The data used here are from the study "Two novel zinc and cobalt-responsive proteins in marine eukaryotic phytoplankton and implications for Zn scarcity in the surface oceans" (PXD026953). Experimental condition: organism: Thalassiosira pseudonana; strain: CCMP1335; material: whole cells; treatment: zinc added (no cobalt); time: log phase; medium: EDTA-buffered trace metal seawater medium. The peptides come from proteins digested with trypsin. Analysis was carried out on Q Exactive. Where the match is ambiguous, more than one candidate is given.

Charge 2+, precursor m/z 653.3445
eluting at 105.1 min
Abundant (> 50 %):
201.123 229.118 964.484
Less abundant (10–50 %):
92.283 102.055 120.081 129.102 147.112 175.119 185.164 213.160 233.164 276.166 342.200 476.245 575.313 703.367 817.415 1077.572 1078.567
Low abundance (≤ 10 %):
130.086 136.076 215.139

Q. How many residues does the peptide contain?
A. 11 residues.

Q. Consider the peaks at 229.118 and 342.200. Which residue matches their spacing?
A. The observed gap, 113.082, agrees with the residue mass of leucine or isoleucine (L/I), 113.084.

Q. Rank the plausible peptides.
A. VEIFNQVAETR (confidence 0.99)

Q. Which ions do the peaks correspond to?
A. 175.119 y1, 276.166 y2, 476.245 y4, 575.313 y5, 703.367 y6, 817.415 y7, 964.484 y8, 1077.572 y9, 229.118 b2, 342.200 b3, 201.123 a2, 102.055 imm. E, 120.081 imm. F, 1078.567 y9 M+1

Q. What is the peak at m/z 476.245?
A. m/z 476.245 is identified as y4, representing the last 4 residues (AETR), charge 1+.

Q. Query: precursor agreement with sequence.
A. The theoretical m/z is 653.3435, which gives an error of +1.5 ppm.

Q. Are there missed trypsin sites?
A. There are none.